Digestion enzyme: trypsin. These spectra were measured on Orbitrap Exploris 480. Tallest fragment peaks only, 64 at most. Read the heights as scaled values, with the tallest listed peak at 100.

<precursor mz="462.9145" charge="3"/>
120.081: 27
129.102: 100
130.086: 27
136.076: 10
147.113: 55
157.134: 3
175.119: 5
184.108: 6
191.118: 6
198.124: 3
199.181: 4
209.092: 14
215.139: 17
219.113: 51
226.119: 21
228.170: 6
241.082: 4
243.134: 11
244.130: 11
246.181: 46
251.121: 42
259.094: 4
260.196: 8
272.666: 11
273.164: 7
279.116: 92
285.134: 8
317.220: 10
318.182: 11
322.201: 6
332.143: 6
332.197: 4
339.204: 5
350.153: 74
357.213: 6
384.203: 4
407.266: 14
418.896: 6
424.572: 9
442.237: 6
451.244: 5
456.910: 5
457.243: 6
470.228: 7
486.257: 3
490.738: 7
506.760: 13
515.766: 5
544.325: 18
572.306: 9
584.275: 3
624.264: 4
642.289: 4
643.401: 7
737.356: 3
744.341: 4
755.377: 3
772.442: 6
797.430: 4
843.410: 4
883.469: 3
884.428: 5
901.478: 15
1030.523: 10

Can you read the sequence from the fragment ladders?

The precursor sits at m/z 462.9145 with charge 3+, so the neutral mass is 1385.722 Da.

Starting from water plus a proton (19.018), the y series reads from the C-terminus:
y1 147.113: +128.095 = K
y2 260.196: +113.083 = L/I
y3 407.266: +147.070 = F
y4 544.325: +137.059 = H
y6 772.442: +228.117 = a gap, perhaps D + L/I, or E + V
y7 901.478: +129.036 = E
y8 1030.523: +129.045 = E
The gap from the last y ion to the whole peptide (MH+) is 356.21, which corresponds to residues left unassigned

In the b series, reading runs from the N-terminus and begins at a proton (1.007):
b2 244.130: +243.123 = a gap, perhaps D + K, or R + S
b3 357.213: +113.083 = L/I
b4 486.257: +129.044 = E
b6 744.341: +258.084 = a gap consistent with E + E
b7 843.410: +99.069 = V

Across the two ladders, b 744.341 to the complement of y 772.442: 129.05 = E

Reading, N- to C-terminus: [gap 243.123]LEEEVHFLK (unresolved stretches are given as masses). Mass does not tell L from I, so L stands for either.

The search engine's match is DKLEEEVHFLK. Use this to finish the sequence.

DK weighs 243.122, for the gap of 243.123.
Calculated mass 1385.719 Da; observed 1385.722 Da.

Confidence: 0.99
Interpreted peaks:
immonium F 120.08
y1-H2O 129.10
y1-NH3 130.09
y1 147.11
b2-H2O 226.12
b2 244.13
y2 260.20
y4^2 272.67
y5^2 322.20
b3-H2O 339.20
b3 357.21
int. VHF 384.20
y3 407.27
y10^3 424.57
y7-H2O^2 442.24
y7^2 451.24
p-H2O^3 456.91
p-NH3^3 457.24
b4 486.26
b8^2 490.74
y8-H2O^2 506.76
y8^2 515.77
y4 544.33
y9^2 572.31
b6 744.34
y6 772.44
b7 843.41
y7-H2O 883.47
y7 901.48
y8 1030.52